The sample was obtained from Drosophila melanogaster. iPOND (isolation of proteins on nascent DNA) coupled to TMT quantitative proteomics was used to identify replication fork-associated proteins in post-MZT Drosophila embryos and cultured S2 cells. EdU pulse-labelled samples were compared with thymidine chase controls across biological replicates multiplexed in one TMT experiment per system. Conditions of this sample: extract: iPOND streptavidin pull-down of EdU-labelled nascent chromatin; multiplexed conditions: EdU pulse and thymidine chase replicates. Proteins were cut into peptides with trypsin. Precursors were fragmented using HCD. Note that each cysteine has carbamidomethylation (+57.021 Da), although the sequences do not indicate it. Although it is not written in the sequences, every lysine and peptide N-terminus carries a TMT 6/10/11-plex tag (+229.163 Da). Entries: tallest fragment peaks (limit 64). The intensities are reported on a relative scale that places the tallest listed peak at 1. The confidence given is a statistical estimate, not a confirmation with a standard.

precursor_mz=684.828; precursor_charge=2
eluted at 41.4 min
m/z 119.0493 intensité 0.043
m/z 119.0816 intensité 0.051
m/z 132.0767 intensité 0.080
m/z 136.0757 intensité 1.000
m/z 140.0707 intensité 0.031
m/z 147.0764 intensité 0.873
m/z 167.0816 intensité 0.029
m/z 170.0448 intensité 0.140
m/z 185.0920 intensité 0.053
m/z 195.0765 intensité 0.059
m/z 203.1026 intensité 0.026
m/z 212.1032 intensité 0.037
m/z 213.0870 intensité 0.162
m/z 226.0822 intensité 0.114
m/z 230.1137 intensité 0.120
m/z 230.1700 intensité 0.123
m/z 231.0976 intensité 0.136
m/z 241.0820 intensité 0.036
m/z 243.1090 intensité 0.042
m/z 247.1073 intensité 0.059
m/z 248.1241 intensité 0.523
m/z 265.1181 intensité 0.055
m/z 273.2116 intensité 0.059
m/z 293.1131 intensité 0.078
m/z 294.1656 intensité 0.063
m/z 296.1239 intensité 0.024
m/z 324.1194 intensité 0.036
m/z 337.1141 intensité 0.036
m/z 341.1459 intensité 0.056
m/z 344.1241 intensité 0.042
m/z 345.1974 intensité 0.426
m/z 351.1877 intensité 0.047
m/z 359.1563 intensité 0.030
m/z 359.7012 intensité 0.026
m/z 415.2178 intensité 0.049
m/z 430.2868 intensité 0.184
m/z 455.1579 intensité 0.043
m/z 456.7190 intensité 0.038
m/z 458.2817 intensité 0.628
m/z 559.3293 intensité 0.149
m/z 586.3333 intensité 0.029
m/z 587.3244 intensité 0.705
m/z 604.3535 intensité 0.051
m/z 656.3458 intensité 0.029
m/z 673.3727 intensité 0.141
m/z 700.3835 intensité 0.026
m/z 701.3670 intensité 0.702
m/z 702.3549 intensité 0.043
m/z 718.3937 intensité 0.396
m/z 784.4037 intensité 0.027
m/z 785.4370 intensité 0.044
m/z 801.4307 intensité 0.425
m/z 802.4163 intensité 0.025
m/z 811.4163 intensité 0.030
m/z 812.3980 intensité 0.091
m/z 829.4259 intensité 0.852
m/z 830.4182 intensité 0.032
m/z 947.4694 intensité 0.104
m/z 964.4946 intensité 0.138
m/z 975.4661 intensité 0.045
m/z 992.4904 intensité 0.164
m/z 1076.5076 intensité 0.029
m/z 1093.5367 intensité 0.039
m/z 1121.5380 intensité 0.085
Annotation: imm(Y) 136.08, y1 147.08, b5 829.43, b3 587.32, b4 701.37, b2 458.28, y2 248.12, b1 345.20, a5 801.43, a2 430.29, b6 992.49, a3 559.33, a4 673.37, a6 964.49, y2-NH3 231.10, cleaved tag 230.17, y2-H2O 230.11, b5-NH3 812.40, b7 1121.54, int(YE) 293.11, int(YE-CO) 265.12, b6-NH3 975.47, int(NQ) 243.11, a7 1093.54, y3-H2O 359.16, b5-H2O 811.42
Hits:
#1 DIENQYETQ	99%
Mods: only the fixed ones
Chemical formula: C55[13C]4H90N13[15N]O23
Theoretical neutral mass: 1367.6408 Da
Share of listed intensity explained: 77%
Bonds covered: 8 of 8
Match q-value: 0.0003
Source protein: Keratin, type I cytoskeletal 9 (KRT9, P35527)
Protein positions: 340-348
Organism: Homo sapiens
Measured neutral mass: 1367.641 Da
Peptide ends: one end was not made by the enzyme
Residues the ladder does not order: none